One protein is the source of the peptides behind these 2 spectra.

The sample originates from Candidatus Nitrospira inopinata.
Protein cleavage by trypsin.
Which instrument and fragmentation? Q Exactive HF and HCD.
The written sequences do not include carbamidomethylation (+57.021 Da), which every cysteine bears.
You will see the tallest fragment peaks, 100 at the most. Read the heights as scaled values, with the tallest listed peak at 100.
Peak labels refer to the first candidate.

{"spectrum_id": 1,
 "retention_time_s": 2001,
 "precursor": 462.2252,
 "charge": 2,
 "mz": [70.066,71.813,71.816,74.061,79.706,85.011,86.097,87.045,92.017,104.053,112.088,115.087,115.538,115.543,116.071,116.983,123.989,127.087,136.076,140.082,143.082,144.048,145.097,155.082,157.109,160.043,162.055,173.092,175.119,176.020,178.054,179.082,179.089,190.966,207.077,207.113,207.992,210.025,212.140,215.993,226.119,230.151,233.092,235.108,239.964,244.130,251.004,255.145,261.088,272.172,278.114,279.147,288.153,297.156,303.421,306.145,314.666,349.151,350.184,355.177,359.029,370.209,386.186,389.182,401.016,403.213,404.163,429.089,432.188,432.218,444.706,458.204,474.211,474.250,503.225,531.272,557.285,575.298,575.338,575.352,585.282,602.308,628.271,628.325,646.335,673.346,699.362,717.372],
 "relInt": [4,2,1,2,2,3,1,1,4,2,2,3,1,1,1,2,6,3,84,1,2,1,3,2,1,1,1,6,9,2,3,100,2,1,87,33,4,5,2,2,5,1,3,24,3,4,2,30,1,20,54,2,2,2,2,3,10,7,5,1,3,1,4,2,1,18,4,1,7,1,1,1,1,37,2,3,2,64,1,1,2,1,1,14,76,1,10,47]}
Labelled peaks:
175.119	y1
272.172	y2
403.213	y3
474.250	y4
575.298	y5
288.153	y5^2+
646.335	y6
717.372	y7
207.077	b1
278.114	b2
349.151	b3
157.109	y1-18
255.145	y2-17
386.186	y3-17
557.285	y5-18
279.147	y5-18^2+
628.325	y6-18
314.666	y6-18^2+
699.362	y7-18
350.184	y7-18^2+
432.188	b4-18
503.225	b5-18
179.082	a1
115.087	int AA-28
143.082	int AA
145.097	int AT-28
155.082	int AT-18
173.092	int AT
226.119	int AAT-18
244.130	int AAT
70.066	immonium P
74.061	immonium T
104.053	immonium M
112.088	immonium R-17
136.076	immonium Y
Plausible peptides:
1) [+43.0058]-YAATAMPR, strong, 85%
2) other, very weak, 15%

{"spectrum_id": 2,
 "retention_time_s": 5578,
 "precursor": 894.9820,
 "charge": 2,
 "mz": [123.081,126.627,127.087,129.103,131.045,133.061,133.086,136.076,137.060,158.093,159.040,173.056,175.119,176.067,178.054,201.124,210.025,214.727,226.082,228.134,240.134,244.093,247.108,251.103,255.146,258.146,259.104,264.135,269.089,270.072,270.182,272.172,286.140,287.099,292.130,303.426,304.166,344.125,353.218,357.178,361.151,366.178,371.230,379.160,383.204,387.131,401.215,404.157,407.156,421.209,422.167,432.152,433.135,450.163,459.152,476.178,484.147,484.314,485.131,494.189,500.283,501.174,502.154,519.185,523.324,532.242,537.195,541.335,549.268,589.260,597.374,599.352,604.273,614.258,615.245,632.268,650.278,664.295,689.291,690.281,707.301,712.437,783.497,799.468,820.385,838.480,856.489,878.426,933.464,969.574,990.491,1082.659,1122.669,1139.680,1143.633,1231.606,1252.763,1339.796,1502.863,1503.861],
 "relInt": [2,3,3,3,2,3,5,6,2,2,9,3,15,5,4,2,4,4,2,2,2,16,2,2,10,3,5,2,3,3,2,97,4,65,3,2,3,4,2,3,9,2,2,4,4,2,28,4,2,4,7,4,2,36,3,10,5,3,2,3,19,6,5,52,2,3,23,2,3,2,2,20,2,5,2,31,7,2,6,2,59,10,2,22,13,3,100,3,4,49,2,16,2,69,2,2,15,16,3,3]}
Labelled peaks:
175.119	y1
272.172	y2
401.215	y3
500.283	y4
599.352	y5
712.437	y6
799.468	y7
856.489	y8
969.574	y9
1082.659	y10
1139.680	y11
1252.763	y12
1339.796	y13
1502.863	y14
159.040	b1
287.099	b2
450.163	b3
537.195	b4
650.278	b5
707.301	b6
820.385	b7
933.464	b8
990.491	b9
158.093	y1-17
255.146	y2-17
383.204	y3-18
838.480	y8-18
269.089	b2-18
270.072	b2-17
432.152	b3-18
433.135	b3-17
519.185	b4-18
632.268	b5-18
689.291	b6-18
690.281	b6-17
131.045	a1
259.104	a2
422.167	a3
201.124	int SL
240.134	int SLG-18
251.103	int YS
258.146	int SLG
264.135	int QY-28
292.130	int QY
361.151	int QYS-18
371.230	int SLGL
379.160	int QYS
421.209	int YSLG
136.076	immonium Y
1503.861	y14 M+1
Plausible peptides:
1) [+43.0058]-DQYSLGLLGSLVVEPR, strong, 90%

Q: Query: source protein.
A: Plastocyanin-like domain-containing protein (NITINOP_0723, A0A0S4KVS0).